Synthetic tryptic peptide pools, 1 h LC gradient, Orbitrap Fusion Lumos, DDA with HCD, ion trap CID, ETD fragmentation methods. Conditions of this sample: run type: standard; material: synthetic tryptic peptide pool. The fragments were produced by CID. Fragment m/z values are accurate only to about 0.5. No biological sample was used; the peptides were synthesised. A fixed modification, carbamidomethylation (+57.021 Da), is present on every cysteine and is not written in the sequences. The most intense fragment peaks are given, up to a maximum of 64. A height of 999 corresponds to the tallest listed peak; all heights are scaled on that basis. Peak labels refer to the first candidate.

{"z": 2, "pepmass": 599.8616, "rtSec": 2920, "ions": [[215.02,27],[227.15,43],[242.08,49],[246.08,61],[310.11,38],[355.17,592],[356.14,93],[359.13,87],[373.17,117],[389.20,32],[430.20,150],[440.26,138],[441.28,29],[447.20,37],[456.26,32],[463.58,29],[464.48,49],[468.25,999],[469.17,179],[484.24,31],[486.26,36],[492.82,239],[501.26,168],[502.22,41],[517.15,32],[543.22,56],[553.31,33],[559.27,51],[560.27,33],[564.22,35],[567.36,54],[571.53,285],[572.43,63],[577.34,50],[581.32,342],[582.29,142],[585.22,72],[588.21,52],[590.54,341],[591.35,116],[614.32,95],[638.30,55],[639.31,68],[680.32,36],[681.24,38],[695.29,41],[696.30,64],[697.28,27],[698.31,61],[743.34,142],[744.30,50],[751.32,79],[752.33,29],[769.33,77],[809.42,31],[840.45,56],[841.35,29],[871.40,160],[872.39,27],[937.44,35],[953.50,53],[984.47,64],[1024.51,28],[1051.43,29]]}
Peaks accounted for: 215.02 is b2; 246.08 is y2; 310.11 is b3-H2O; 359.13 is y3; 430.20 is y4; 456.26 is b4; 492.82 is y9 2+; 501.26 is y5; 502.22 is y5 M+1; 543.22 is y10 2+; 585.22 is b5; 590.54 is parent-H2O 2+; 614.32 is y6; 680.32 is b6-H2O; 681.24 is b6-NH3; 698.31 is b6; 743.34 is y7; 744.30 is y7 M+1; 751.32 is b7-H2O; 769.33 is b7; 840.45 is b8; 841.35 is b8 M+1; 871.40 is y8; 872.39 is y8 M+1; 953.50 is b9; 984.47 is y9; 1024.51 is b10
Peptide: LTIQEIAALAR, high
Mods: none; Elemental formula: C53H95N15O16; Theoretical neutral mass: 1197.7081 Da; Backbone bonds with an ion: 10 of 10; Peptide ends: one end was not made by the enzyme